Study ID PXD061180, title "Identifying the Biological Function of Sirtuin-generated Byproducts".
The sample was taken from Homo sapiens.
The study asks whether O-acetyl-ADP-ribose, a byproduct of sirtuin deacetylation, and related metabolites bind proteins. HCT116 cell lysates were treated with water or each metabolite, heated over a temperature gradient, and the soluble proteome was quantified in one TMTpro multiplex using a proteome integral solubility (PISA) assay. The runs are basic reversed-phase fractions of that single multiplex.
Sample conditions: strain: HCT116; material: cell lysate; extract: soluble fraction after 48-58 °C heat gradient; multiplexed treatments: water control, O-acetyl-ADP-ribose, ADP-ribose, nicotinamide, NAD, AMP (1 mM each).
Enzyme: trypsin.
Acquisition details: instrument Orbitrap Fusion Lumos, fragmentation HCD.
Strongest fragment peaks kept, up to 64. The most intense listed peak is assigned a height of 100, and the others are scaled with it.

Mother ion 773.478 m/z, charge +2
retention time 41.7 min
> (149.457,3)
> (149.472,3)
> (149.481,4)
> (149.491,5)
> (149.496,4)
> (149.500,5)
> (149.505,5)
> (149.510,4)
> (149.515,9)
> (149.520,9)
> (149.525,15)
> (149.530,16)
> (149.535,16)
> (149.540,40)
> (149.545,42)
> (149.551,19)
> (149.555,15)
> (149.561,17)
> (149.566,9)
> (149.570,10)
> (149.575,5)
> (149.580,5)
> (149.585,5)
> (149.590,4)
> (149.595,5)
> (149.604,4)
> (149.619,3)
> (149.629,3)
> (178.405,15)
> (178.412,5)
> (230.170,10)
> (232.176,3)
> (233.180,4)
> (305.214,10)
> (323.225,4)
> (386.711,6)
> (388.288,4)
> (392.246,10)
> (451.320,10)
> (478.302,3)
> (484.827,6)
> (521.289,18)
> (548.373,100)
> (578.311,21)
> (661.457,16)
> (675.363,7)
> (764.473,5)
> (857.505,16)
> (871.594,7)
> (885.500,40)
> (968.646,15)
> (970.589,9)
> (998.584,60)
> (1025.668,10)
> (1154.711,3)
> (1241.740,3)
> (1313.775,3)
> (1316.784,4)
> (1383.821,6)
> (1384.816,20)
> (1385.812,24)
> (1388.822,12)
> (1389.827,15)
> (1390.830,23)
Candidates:
1. [TMTpro]-SEGPPLLPK[TMTpro] (confidence 99%)
Modifications: a TMTpro tag on the N-terminus and a TMTpro tag on K9; Calculated mass: 1544.9423 Da; Cleavages seen: 7 of 8; Protein: Rab11 family-interacting protein 1 (RAB11FIP1, Q6WKZ4); Protein positions: 625-633; Protein's organism: Homo sapiens; Neutral mass: 1544.941 Da; Residues whose order the peaks leave open: P5-L6
Peak annotations: 305.21 = intact tag, 392.25 = b1, 451.32 = y1, 484.83 = y6++, 521.29 = b2, 548.37 = y2, 578.31 = b3, 661.46 = y3, 675.36 = b4, 764.47 = precursor-H2O++, 857.51 = a6, 871.59 = y5, 885.50 = b6, 968.65 = y6, 970.59 = a7, 998.58 = b7, 1025.67 = y7, 1154.71 = y8